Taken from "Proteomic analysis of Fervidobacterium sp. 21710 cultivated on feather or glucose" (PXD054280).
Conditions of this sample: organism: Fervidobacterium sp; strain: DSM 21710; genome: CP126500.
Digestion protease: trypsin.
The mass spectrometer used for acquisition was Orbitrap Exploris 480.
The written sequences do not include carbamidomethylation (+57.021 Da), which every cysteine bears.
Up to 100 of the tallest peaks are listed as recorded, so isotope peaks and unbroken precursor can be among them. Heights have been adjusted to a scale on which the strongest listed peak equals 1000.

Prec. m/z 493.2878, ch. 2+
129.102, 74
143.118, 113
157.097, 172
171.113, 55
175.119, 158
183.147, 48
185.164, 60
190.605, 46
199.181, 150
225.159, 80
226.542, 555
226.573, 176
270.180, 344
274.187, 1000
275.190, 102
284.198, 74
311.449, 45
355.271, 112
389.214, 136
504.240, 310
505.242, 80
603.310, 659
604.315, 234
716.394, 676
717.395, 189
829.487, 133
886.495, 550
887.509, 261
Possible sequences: {"VGLLVDDVR": "almost certain"}
Molecular formula: C43H76N12O14
Monoisotopic mass: 984.5604 Da
Observed mass: 984.561 Da
Explained peaks: 129.10 [a2]; 143.12 [int GL-28]; 157.10 [b2]; 171.11 [int GL]; 175.12 [y1]; 270.18 [b3]; 274.19 [y2]; 275.19 [y2 isotope]; 284.20 [int GLL]; 389.21 [y3]; 504.24 [y4]; 505.24 [y4 isotope]; 603.31 [y5]; 604.32 [y5 isotope]; 716.39 [y6]; 717.40 [y6 isotope]; 886.50 [y8]